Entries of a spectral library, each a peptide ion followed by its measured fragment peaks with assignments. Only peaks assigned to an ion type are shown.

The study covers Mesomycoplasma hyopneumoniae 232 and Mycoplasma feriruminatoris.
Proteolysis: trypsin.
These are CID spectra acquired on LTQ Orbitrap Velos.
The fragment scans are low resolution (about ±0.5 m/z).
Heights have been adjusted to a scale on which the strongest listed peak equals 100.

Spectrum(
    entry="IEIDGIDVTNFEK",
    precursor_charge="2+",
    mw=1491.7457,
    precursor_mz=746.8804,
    Mz=[215.05, 243.11, 356.27, 423.20, 471.31, 500.33, 510.31, 528.22, 529.29, 537.33, 613.36, 616.93, 625.91, 638.29, 639.33, 641.42, 690.45, 852.44, 853.41, 855.44, 965.58, 966.61, 1022.55, 1023.52, 1137.57, 1138.53, 1232.74, 1233.76, 1250.64, 1251.64],
    ab=[5, 12, 4, 6, 5, 4, 9, 12, 4, 14, 8, 5, 22, 36, 9, 9, 3, 100, 37, 7, 11, 5, 34, 14, 34, 15, 4, 4, 39, 17],
    assignment=["a2", "b2", "b3", "y3", "b4", "a5", "b5-18", "b5", "b5 13C", "y4", "a6", "y11-18^2+", "y11^2+", "y5", "y5 13C", "b6", "y12^2+", "y7", "y7 13C", "b8", "y8", "y8 13C", "y9", "y9 13C", "y10", "y10 13C", "y11-18", "y11-18 13C", "y11", "y11 13C"]
)
Match confidence: secure, 99%

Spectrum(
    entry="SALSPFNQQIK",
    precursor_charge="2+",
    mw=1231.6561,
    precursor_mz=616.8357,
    Mz=[272.08, 341.15, 359.12, 360.05, 388.11, 437.78, 481.34, 516.25, 528.90, 537.67, 630.36, 777.47, 778.46, 874.44, 875.45, 961.48, 962.48, 973.46, 1086.49, 1087.56],
    ab=[7, 8, 16, 2, 2, 45, 34, 3, 21, 17, 5, 6, 2, 100, 34, 33, 14, 2, 5, 3],
    assignment=["b3", "b4-18", "b4", "b4 13C", "y3", "y7^2+", "y8^2+", "y4", "y9-18^2+", "y9^2+", "y5", "y6", "y6 13C", "y7", "y7 13C", "y8", "y8 13C", "b9", "b10", "b10 13C"]
)
Match confidence: secure, 99%